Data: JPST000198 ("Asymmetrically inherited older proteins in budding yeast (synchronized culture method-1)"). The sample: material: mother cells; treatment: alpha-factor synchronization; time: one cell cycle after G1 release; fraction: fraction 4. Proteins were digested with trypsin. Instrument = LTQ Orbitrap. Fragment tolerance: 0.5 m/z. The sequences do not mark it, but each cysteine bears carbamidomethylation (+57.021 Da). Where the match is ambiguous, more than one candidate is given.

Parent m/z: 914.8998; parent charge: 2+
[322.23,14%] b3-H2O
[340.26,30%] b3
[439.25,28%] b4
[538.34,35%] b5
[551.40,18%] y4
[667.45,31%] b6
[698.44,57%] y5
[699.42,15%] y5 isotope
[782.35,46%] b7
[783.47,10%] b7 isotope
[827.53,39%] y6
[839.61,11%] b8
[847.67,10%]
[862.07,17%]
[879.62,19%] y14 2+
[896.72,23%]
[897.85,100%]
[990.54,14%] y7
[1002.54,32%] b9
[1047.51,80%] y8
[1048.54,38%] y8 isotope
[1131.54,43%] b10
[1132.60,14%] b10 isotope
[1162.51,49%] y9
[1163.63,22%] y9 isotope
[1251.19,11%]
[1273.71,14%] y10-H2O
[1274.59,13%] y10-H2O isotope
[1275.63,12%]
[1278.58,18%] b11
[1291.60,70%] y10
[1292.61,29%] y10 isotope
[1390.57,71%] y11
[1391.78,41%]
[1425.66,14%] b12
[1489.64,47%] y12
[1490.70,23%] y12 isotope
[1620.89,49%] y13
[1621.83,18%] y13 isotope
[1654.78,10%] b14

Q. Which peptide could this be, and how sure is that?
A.
* AHMVVEDGYEFFNDR - near certain